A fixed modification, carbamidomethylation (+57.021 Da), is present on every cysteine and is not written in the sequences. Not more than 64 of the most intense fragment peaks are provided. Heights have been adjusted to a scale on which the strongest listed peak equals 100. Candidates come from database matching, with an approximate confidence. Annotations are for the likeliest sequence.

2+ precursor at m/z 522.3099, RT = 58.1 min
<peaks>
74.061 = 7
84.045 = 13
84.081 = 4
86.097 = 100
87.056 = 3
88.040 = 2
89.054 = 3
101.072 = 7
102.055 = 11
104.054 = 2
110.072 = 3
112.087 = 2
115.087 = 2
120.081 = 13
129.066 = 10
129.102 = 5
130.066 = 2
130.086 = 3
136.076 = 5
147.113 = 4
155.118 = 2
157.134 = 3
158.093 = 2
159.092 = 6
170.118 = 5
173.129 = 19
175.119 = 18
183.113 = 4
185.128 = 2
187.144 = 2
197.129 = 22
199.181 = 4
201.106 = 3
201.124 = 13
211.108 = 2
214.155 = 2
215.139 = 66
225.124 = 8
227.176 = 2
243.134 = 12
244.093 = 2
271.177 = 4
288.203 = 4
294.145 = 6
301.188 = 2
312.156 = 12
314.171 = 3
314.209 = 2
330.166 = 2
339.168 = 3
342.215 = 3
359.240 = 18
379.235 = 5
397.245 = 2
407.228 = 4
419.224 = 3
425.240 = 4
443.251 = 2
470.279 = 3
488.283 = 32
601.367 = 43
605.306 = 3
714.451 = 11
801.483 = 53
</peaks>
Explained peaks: 175.12 [y1], 288.20 [y2], 359.24 [y3], 488.28 [y4], 601.37 [y5], 301.19 [y5++], 714.45 [y6], 801.48 [y7], 243.13 [b2], 330.17 [b3], 443.25 [b4], 158.09 [y1-NH3], 271.18 [y2-NH3], 342.22 [y3-NH3], 225.12 [b2-H2O], 312.16 [b3-H2O], 425.24 [b4-H2O], 102.06 [a1], 215.14 [a2], 157.13 [AI-CO internal], 173.13 [IS-CO internal], 183.11 [IS-H2O internal], 185.13 [AI internal], 199.18 [LL-CO internal], 201.12 [IS internal], 227.18 [LL internal], 314.17 [LEA internal], 314.21 [ISL internal], 84.05 [imm(E-H2O)], 86.10 [imm(L/I)], 112.09 [imm(R-NH3)]
Peptide call: EISLLEAIR
Confidence in the match: confident
Modified residues: none | Molecular formula: C46H82N12O15 | Calculated mass: 1042.6023 Da | Share of listed intensity explained: 76% | Bonds covered: 7 of 8 | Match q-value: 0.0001

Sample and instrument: Digestion: trypsin. Fragmentation was done with HCD.